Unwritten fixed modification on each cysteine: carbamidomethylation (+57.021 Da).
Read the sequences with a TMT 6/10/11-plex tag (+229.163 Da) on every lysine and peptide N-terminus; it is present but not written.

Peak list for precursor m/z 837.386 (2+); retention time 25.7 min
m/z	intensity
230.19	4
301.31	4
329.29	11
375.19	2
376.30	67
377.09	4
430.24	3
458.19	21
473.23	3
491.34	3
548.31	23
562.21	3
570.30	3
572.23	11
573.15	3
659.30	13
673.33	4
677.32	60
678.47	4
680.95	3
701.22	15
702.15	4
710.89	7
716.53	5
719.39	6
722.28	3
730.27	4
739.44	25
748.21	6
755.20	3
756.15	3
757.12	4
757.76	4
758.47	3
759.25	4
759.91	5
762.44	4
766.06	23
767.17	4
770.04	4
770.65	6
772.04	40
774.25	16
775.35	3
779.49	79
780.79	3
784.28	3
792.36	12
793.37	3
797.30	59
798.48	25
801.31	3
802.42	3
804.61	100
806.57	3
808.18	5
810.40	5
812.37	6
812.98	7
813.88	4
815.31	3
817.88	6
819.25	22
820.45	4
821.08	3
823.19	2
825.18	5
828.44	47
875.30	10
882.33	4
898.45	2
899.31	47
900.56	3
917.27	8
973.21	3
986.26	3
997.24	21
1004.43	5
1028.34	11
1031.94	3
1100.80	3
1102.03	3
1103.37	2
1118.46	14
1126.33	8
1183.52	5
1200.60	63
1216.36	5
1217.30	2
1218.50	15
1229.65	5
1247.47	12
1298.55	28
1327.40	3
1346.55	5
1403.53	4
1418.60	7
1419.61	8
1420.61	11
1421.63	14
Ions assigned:
* 376.30 = y1+
* 491.34 = y2+
* 548.31 = y3+
* 677.32 = y4+
* 792.36 = y5+
* 1216.36 = y8+
* 329.29 = b1+
* 458.19 = b2+
* 572.23 = b3+
* 701.22 = b4+
* 882.33 = b5+
* 997.24 = b6+
* 1126.33 = b7+
* 1183.52 = b8+
* 1298.55 = b9+
* 473.23 = y2-H2O+
* 659.30 = y4-H2O+
* 774.25 = y5-H2O+
* 875.30 = y6-H3PO4+
* 1004.43 = y7-H3PO4+
* 1118.46 = y8-H3PO4+
* 1247.47 = y9-H3PO4+
* 1327.40 = y9-H2O+
* 784.28 = b5-H3PO4+
* 899.31 = b6-H3PO4+
* 1028.34 = b7-H3PO4+
* 1200.60 = b9-H3PO4+
* 301.31 = a1+
* 430.24 = a2+
* 828.44 = prec-H2O++
* 573.15 = b3+ isotope
* 678.47 = y4+ isotope
* 702.15 = b4+ isotope
* 793.37 = y5+ isotope
* 1217.30 = y8+ isotope
Interpretation: VENET[+79.9663]DEGDK - near certain
PTMs: phosphorylation on T5
Chemical formula: C60[13C]8H111N14[15N]2O30P
Calculated mass: 1672.7599 Da
Matched intensity: 47%
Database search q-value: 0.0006
Source protein: SWI/SNF complex subunit SMARCC1 (SMARCC1, Q92922)
Species: Homo sapiens
Stretches of unproven order: none

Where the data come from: The sample was sourced from Homo sapiens. Conditions of this sample: strain: HEK293T; material: cells; extract: phosphopeptide enrichment (Fe-NTA); fraction: 1. Cleavage enzyme: trypsin. Which instrument and fragmentation? Orbitrap Fusion Lumos and CID. Expect fragment mass errors of up to 0.5 m/z.